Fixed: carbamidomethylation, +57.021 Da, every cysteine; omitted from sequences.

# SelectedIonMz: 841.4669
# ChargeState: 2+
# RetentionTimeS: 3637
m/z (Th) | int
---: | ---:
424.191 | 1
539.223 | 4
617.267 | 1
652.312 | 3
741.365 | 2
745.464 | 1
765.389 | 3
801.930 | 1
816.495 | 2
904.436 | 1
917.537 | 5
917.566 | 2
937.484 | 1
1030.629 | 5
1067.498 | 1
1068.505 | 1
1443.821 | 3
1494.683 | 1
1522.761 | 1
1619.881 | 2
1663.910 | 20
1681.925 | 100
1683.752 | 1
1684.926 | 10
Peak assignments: precursor at 1681.925; y9 at 917.537; y10 at 1030.629; b5 at 539.223; y14 at 1443.821; b7 at 765.389; b6 at 652.312; y8 at 816.495; b4 at 424.191; b9 at 937.484; y7 at 745.464
Leading candidate: HTGQDLITAGSLTVIR
Posterior probability: 0.90
Could also be: none in contention
Formula: C72H124N22O24; Theoretical neutral mass: 1680.9159 Da; Intensity explained: 74%; Bonds covered: 7 of 15; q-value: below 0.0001; Neutral mass: 1680.919 Da; Order taken from the database: H1-T2, G3-Q4, G10-R16

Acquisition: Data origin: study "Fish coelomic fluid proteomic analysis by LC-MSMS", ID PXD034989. Digestion was done with trypsin. Data were collected on timsTOF Pro.